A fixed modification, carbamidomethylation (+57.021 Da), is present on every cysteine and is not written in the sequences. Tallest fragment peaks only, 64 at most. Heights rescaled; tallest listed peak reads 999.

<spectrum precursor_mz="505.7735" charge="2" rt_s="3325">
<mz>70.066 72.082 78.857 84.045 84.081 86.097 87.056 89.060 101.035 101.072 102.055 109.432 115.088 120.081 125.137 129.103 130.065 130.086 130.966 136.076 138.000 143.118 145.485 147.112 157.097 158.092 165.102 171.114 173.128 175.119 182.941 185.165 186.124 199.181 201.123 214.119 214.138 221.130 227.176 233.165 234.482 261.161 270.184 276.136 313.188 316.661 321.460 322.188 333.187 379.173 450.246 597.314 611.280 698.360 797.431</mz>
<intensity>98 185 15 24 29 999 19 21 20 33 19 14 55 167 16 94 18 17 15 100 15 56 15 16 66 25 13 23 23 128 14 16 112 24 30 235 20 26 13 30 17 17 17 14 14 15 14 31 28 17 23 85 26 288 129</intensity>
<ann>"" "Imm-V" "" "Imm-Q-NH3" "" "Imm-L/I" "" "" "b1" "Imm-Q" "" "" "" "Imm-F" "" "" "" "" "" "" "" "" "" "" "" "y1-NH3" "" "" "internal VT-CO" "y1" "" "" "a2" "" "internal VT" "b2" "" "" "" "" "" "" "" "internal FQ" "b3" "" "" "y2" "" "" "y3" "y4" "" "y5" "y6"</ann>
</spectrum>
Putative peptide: (carb)-GIVTFQFR [very strong]
Theoretical neutral mass: 1009.5345 Da
Precursor error: -2.0 ppm
Protein match: Alpha-1,3-mannosyl-glycoprotein 2-beta-N-acetylglucosaminyltransferase (MGAT1, P26572)
Protein positions: 418-425
Taxon: Homo sapiens
Measured neutral mass: 1009.532 Da

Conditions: Origin (species): Homo sapiens. The sample: material: lung tissue; clinical group: lung squamous cell carcinoma tumor; method: label-free LC-MS/MS, Q Exactive, basic reversed-phase fractionation; fraction: bRPLC fraction 06. Digested with trypsin. Fragmentation mode: HCD.